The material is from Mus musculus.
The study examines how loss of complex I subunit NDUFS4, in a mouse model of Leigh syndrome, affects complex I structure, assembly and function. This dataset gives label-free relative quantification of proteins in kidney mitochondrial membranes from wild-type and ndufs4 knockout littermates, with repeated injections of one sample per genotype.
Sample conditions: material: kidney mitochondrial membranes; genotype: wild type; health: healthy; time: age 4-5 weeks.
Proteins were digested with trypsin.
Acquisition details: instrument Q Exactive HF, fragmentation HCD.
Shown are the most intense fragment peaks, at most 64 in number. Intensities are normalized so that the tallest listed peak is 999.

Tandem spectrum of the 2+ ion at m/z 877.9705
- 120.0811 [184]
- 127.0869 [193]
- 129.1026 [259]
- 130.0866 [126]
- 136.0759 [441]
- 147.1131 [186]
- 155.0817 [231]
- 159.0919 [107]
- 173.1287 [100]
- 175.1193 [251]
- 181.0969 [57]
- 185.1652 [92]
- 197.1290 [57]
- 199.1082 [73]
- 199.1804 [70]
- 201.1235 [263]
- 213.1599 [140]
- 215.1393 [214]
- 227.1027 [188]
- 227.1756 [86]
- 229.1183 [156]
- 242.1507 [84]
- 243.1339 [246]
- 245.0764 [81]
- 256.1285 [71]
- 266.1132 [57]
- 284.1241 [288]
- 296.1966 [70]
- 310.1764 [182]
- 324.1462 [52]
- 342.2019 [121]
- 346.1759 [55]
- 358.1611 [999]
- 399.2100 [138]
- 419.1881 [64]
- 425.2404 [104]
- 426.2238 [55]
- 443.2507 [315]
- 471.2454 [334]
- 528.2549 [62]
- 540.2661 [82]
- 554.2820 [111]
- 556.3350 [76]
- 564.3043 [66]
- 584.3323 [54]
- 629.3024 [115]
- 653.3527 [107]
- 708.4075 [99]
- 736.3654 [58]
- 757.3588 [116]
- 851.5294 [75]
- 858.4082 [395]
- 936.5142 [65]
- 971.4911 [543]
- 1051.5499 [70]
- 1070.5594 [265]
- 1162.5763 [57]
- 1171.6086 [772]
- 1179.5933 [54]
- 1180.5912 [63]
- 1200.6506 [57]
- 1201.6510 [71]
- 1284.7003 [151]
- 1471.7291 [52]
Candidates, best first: {"LEDLITVITQTESHR": "confident, 99%"}
Modified residues: none
Matched intensity: 59%
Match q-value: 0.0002
Protein match: V-type proton ATPase 116 kDa subunit a 4 (Atp6v0a4, Q920R6)
Annotated peaks:
175.1193 y1
399.2100 y3
528.2549 y4
629.3024 y5
757.3588 y6
858.4082 y7
971.4911 y8
1070.5594 y9
1171.6086 y10
1284.7003 y11
243.1339 b2
358.1611 b3
471.2454 b4
584.3323 b5
215.1393 a2
443.2507 a4
556.3350 a5
173.1287 internal-TV-CO
185.1652 internal-VI-CO
199.1804 internal-LI-CO
201.1235 internal-TV
213.1599 internal-VI
227.1756 internal-LI
229.1183 internal-DL
245.0764 internal-ED
342.2019 internal-DLI